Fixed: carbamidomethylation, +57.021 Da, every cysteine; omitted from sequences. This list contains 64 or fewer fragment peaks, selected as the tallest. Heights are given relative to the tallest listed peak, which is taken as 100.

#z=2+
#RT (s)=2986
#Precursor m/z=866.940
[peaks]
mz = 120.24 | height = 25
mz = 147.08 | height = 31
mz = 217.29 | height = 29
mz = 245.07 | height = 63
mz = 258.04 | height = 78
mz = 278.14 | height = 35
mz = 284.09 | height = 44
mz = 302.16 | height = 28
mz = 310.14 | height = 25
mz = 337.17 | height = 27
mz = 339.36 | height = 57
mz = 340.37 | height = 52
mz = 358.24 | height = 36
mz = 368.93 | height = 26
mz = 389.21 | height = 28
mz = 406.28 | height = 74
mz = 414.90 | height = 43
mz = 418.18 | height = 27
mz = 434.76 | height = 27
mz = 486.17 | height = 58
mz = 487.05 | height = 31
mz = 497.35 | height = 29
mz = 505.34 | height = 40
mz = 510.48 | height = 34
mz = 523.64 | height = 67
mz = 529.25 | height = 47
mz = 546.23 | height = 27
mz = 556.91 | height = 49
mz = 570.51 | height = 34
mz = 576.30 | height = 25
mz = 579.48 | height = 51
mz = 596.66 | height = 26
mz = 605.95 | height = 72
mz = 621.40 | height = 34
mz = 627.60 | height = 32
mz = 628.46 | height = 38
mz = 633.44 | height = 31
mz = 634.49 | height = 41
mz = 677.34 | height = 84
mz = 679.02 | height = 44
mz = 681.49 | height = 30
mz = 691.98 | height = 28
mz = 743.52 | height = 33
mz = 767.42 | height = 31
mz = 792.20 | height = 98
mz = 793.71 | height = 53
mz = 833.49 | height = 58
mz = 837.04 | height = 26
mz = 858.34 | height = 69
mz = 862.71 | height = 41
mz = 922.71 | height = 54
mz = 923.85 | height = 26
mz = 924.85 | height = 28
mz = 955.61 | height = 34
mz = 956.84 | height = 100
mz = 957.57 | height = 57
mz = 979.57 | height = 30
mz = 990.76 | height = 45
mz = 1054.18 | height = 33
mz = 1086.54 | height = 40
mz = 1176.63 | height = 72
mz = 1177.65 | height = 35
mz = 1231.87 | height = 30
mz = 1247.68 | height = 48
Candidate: FPLQAGEQGQTAVMQK (almost certain, 99%)
Elemental formula: C75H121N21O24S
Matched intensity: 31%
Bond coverage: 12 of 15
From protein: Protein-export membrane protein SecF (secF, A0A1S1PA29)
Residues: 96-111
Taxon: Methylorubrum extorquens
Residues whose order the peaks leave open: G6-E7, G9-Q10, M14-Q15
Peak assignments: y1+ 147.08, a2+ 217.29, b2+ 245.07, b3+ 358.24, y3-NH3+ 389.21, y3+ 406.28, b4+ 486.17, y4+ 505.34, y5+ 576.30, y6+ 677.34, b7+ 743.52, y15++ 793.71, p-H2O++ 858.34, y8+ 862.71, y9+ 990.76, y11+ 1176.63, y11+ 13C 1177.65, y12+ 1247.68

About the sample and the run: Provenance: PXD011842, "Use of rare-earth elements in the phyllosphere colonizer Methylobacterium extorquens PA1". Organism: Methylorubrum extorquens PA1. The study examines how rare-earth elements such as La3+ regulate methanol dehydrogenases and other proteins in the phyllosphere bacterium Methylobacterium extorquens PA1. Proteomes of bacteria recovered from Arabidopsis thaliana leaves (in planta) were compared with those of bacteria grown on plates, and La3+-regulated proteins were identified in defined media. Conditions of this sample: strain: PA1; material: bacterial cells. Cleaved with trypsin. For these measurements the instrument was Orbitrap Fusion and fragmentation was done by HCD. Expect fragment mass errors of up to 0.5 m/z.